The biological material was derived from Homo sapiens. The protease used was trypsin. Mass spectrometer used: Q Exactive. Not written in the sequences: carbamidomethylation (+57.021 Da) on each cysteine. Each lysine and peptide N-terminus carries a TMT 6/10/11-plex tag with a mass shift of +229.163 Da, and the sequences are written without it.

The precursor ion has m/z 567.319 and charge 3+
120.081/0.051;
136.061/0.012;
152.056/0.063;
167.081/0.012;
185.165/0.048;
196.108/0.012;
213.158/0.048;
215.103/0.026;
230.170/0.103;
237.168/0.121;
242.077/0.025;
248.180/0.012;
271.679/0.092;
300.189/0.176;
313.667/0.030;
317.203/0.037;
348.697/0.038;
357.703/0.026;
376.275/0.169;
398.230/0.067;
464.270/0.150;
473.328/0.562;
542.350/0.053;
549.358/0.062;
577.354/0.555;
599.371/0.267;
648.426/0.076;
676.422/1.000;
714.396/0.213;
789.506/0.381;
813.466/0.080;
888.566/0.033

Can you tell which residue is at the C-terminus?
Lysine, symbol K.

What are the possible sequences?
SFLVIVDGS[Phospho]PK, very high

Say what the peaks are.
- F immonium, 120.081
- internal LV-CO, 185.165
- internal LV, 213.158
- internal VD, 215.103
- cleaved tag, 230.170
- y_2++, 237.168
- y_3-H3PO4++, 271.679
- y_4-H3PO4++, 300.189
- b_1, 317.203
- y_5-H3PO4++, 357.703
- y_1, 376.275
- b_2, 464.270
- y_2, 473.328
- y_3-H3PO4, 542.350
- a_3, 549.358
- b_3, 577.354
- y_4-H3PO4, 599.371
- a_4, 648.426
- b_4, 676.422
- y_5-H3PO4, 714.396
- b_5, 789.506
- y_6-H3PO4, 813.466

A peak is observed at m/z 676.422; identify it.
m/z 676.422: b_4, the first 4 residues (SFLV), charge 1+.